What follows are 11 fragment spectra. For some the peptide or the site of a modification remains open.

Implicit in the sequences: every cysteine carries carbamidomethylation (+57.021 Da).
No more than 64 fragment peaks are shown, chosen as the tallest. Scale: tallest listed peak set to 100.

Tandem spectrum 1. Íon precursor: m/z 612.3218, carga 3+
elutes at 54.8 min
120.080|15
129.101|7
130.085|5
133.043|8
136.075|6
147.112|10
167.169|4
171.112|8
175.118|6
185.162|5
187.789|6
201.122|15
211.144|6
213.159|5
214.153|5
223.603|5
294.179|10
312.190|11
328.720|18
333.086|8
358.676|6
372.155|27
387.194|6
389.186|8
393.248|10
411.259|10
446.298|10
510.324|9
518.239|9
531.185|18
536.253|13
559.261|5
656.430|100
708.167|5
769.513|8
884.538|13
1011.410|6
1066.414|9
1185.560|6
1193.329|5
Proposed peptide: QIM[+15.9949]FPTGCDIPLTVVK [strong, 90%]
Formula: C82H135N19O24S2; Theoretical neutral mass: 1833.9369 Da; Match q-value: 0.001
Annotated peaks:
147.11 y1
446.30 y4
656.43 y6
328.72 y6 2+
769.51 y7
884.54 y8
389.19 b3
536.25 b4
1066.41 b9
129.10 y1-H2O
130.09 y1-NH3
372.16 b3-NH3
518.24 b4-H2O
214.15 a2
201.12 TV internal
211.14 IP internal
294.18 PLT-H2O internal
312.19 PLT internal
333.09 GCD internal
411.26 PLTV internal
510.32 PLTVV internal
531.19 PTGCD internal
120.08 F immonium
133.04 C(cam) immonium

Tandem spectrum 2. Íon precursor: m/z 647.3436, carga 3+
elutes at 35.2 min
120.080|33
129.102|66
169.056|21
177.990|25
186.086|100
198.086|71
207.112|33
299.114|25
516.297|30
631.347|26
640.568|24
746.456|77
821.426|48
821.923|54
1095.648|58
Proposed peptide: ANIGDAHAMGQKPITFIR [weak, 60%] / another sequence or form [weak, 40%]
Annotated peaks:
746.46 y6
631.35 y11 2+
821.43 y15 2+
186.09 b2
120.08 F immonium
821.92 y15 2+ 13C

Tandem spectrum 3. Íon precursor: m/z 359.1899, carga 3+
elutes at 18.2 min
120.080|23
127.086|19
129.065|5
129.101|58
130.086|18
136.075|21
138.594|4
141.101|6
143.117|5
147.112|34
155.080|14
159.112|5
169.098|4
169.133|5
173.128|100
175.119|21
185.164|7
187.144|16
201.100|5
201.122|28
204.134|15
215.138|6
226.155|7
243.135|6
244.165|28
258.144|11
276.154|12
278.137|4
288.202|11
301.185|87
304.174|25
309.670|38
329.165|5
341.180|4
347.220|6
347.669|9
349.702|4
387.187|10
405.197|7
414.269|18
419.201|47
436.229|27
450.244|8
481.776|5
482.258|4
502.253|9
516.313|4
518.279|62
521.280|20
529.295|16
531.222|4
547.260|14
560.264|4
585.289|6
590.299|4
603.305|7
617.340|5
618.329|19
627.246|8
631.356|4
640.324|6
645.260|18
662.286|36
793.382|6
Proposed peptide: RFDQDIGPK [very strong, 99%]
Formula: C47H74N14O15; Theoretical neutral mass: 1074.5458 Da; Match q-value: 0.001
Annotated peaks:
147.11 y1
244.17 y2
301.19 y3
414.27 y4
529.30 y5
304.17 b2
419.20 b3
547.26 b4
662.29 b5
129.10 y1-H2O
130.09 y1-NH3
226.16 y2-H2O
640.32 y6-NH3
201.10 b3-H2O 2+
645.26 b5-NH3
120.08 F immonium

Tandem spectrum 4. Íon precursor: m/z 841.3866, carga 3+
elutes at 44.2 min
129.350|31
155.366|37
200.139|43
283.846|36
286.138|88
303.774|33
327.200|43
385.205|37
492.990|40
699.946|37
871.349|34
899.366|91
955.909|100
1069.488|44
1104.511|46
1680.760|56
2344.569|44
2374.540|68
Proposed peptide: DGLVNIIGGCCGTTPDHINAM[+15.9949]YK [weak, 60%] / another sequence or form [weak, 40%]
Annotated peaks:
1104.51 y9
899.37 y16 2+
955.91 y17 2+
286.14 b3
385.21 b4
327.20 LVN internal

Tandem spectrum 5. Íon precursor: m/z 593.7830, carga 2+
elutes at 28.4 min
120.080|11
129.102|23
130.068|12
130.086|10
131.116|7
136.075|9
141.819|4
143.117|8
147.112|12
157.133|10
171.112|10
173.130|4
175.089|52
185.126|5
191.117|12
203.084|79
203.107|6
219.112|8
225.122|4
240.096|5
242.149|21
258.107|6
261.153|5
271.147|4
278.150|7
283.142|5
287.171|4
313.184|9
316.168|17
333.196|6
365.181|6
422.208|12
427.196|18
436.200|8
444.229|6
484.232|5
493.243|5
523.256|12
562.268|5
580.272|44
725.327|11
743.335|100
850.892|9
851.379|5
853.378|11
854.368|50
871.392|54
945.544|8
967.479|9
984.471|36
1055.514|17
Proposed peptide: MAIQYGTGSMK [very strong, 99%]
Formula: C50H83N13O16S2; Theoretical neutral mass: 1185.5522 Da; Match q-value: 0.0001
Annotated peaks:
147.11 y1
278.15 y2
365.18 y3
422.21 y4
523.26 y5
580.27 y6
743.34 y7
871.39 y8
436.20 y8 2+
984.47 y9
1055.51 y10
203.08 b2
316.17 b3
444.23 b4
129.10 y1-H2O
130.09 y1-NH3
562.27 y6-H2O
725.33 y7-H2O
853.38 y8-H2O
854.37 y8-NH3
484.23 y9-NH3 2+
427.20 b4-NH3
175.09 a2
157.13 AI-CO internal
185.13 AI internal
242.15 IQ internal
313.18 AIQ internal
136.08 Y immonium

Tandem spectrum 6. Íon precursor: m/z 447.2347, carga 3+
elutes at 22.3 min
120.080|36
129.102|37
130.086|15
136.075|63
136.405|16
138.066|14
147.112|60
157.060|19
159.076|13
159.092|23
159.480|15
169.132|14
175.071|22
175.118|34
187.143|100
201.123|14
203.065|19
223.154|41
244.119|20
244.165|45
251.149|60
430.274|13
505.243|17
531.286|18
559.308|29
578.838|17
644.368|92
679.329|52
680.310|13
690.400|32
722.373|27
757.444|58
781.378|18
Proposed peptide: KAASM[+15.9949]LYSEVPK [strong, 90%]
Formula: C59H98N14O19S; Theoretical neutral mass: 1338.6853 Da; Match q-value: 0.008
Annotated peaks:
147.11 y1
244.17 y2
559.31 y5
722.37 y6
505.24 b5
129.10 y1-H2O
130.09 y1-NH3
244.12 b5-H2O 2+
136.08 Y immonium

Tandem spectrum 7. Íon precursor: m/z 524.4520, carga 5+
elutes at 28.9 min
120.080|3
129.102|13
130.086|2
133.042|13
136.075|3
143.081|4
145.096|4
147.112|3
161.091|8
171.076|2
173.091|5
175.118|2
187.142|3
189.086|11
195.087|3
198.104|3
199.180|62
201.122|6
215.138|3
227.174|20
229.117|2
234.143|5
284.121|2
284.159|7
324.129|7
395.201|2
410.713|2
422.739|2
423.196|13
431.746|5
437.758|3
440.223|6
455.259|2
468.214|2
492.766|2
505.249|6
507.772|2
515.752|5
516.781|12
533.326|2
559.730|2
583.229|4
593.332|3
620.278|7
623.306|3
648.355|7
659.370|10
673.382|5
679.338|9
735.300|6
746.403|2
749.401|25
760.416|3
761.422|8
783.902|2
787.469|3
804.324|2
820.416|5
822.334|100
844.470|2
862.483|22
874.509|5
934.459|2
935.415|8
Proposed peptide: HGEVCPADWHEDSPTIKPGVATSK [strong, 90%]
Formula: C113H172N32O38S; Theoretical neutral mass: 2617.2231 Da; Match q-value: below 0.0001
Annotated peaks:
147.11 y1
234.14 y2
659.37 y7
787.47 y8
783.90 y15 2+
934.46 y17 2+
623.31 y17 3+
679.34 y19 3+
195.09 b2
324.13 b3
423.20 b4
583.23 b5
129.10 y1-H2O
130.09 y1-NH3
395.20 a4
133.04 C(cam) immonium

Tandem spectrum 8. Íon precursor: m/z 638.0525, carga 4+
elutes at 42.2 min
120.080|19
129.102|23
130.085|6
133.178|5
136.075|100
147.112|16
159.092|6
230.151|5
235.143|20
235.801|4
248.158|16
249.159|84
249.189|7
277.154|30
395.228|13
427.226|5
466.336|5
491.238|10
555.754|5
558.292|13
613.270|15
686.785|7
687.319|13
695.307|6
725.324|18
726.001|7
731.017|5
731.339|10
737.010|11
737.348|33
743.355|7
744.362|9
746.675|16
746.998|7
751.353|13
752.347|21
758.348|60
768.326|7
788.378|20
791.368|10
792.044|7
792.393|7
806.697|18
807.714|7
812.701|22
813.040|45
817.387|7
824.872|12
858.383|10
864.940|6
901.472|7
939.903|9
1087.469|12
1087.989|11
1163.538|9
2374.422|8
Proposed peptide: LYVSGVREDHTEDM[+15.9949]LTEYFTK [very strong, 99%]
Formula: C112H169N27O39S; Theoretical neutral mass: 2548.1792 Da; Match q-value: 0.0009
Annotated peaks:
147.11 y1
248.16 y2
395.23 y3
558.29 y4
788.38 y6
901.47 y7
1163.54 y9
1087.47 y18 2+
725.32 y18 3+
758.35 y19 3+
812.70 y20 3+
277.15 b2
751.35 b13 2+
824.87 b14 2+
129.10 y1-H2O
130.09 y1-NH3
230.15 y2-H2O
249.16 a2
120.08 F immonium
136.08 Y immonium
813.04 y20 3+ 13C

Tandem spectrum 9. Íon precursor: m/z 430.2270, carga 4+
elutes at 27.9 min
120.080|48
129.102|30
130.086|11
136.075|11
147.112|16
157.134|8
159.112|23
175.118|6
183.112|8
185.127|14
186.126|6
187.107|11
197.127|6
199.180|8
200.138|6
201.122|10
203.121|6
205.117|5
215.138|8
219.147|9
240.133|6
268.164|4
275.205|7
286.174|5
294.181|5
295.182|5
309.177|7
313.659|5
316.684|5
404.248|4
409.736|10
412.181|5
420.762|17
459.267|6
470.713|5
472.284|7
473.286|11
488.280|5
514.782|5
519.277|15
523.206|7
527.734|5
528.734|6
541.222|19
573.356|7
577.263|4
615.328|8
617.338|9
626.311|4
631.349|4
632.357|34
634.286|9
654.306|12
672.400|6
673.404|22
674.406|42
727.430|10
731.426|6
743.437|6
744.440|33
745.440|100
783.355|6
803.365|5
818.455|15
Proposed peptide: EDGKEIEVSVLDEKK [very strong, 99%]
Formula: C73H124N18O29; Theoretical neutral mass: 1716.8782 Da; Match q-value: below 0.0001
Annotated peaks:
147.11 y1
275.21 y2
404.25 y3
519.28 y4
632.36 y5
316.68 y5 2+
731.43 y6
818.46 y7
409.74 y7 2+
459.27 y8 2+
129.10 y1-H2O
130.09 y1-NH3
615.33 y5-NH3
514.78 y9-H2O 2+
412.18 b4-H2O
541.22 b5-H2O
654.31 b6-H2O
783.36 b7-H2O
268.16 VSV-H2O internal
286.17 VSV internal

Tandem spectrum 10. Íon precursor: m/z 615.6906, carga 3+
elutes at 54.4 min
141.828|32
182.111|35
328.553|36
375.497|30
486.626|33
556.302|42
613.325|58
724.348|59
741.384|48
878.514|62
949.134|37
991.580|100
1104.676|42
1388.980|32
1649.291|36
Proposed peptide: [-17.0265]-QVLTRPLSLIQGPPGTGK [strong, 90%]
Formula: C83H141N23O24; Theoretical neutral mass: 1844.0520 Da; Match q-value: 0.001
Annotated peaks:
556.30 y6
613.33 y7
741.38 y8
878.51 b8
991.58 b9
1104.68 b10
724.35 y8-NH3

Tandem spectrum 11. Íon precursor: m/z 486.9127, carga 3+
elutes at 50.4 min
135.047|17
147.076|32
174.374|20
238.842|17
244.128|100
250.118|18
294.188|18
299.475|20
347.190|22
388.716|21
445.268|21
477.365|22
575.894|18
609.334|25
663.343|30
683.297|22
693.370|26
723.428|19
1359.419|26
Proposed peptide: NPGGIDEIMSAINK [weak, 60%] / another sequence or form [weak, 40%]
Annotated peaks:
445.27 y4
663.34 y6
388.72 y7 2+
683.30 b7
244.13 y2-NH3

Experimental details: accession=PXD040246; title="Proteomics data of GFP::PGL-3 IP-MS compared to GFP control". Material from Caenorhabditis elegans was analysed. Experimental condition: material: embryos; treatment: heat stress (26 °C); extract: GFP-Trap immunoprecipitation. enzyme=trypsin. MS2 spectra: HCD, acquired on Orbitrap Exploris 480.